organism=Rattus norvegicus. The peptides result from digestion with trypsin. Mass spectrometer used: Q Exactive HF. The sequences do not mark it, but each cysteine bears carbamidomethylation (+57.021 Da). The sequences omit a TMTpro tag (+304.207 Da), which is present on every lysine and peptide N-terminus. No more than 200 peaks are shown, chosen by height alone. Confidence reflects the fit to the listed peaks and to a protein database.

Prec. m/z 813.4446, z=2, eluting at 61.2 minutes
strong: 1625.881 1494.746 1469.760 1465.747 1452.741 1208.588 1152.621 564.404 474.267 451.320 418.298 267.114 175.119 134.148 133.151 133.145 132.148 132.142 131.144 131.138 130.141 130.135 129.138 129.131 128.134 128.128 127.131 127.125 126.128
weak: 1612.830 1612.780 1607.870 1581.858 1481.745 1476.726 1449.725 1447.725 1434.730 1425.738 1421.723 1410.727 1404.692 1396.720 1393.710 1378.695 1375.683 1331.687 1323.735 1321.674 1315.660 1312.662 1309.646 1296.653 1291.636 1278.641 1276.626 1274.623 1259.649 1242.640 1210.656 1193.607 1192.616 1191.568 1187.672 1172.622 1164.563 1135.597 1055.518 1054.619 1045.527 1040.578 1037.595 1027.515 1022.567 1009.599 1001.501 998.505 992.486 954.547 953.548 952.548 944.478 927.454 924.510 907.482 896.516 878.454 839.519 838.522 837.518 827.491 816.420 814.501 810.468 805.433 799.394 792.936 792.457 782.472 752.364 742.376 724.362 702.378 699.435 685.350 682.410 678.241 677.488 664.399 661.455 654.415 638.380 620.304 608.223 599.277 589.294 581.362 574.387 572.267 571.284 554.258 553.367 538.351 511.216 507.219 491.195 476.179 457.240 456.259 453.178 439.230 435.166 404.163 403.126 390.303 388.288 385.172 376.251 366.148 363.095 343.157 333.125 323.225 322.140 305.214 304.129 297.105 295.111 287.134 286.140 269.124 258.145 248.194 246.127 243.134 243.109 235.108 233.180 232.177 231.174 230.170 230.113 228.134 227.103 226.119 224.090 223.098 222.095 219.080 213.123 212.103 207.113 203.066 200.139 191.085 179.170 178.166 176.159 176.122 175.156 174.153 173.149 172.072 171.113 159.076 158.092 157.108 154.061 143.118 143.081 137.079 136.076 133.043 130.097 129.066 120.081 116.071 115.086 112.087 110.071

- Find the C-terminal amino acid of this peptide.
  The residue is arginine (R).

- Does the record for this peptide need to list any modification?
  No, there is none to report.

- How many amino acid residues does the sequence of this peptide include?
  11 amino acid residues.

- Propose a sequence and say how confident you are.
  LYTQNIDGLER (0.99)

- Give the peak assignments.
  175.119 (y1), 474.267 (y4), 589.294 (y5), 702.378 (y6), 816.420 (y7), 944.478 (y8), 1045.527 (y9), 1208.588 (y10), 418.298 (b1), 581.362 (b2), 682.410 (b3), 810.468 (b4), 924.510 (b5), 1037.595 (b6), 1152.621 (b7), 157.108 (y1-H2O), 158.092 (y1-NH3), 287.134 (y2-NH3), 456.259 (y4-H2O), 457.240 (y4-NH3), 571.284 (y5-H2O), 572.267 (y5-NH3), 685.350 (y6-NH3), 799.394 (y7-NH3), 927.454 (y8-NH3), 1027.515 (y9-H2O), 1191.568 (y10-NH3), 664.399 (b3-H2O), 792.457 (b4-H2O), 907.482 (b5-NH3), 1135.597 (b7-NH3), 1192.616 (b8-NH3), 390.303 (a1), 553.367 (a2), 654.415 (a3), 782.472 (a4), 896.516 (a5), 1009.599 (a6), 1625.881 (parent), 286.140 (internal IDG), 507.219 (internal YTQN), 112.087 (immonium R-NH3), 136.076 (immonium Y), 305.214 (whole tag), 126.128 (reporter), 127.125 (reporter), 127.131 (reporter), 128.128 (reporter), 128.134 (reporter), 129.131 (reporter), 129.138 (reporter), 130.135 (reporter), 130.141 (reporter), 131.138 (reporter), 131.144 (reporter), 132.142 (reporter), 132.148 (reporter), 133.145 (reporter), 133.151 (reporter), 134.148 (reporter), 137.079 (immonium Y isotope), 176.122 (y1 isotope)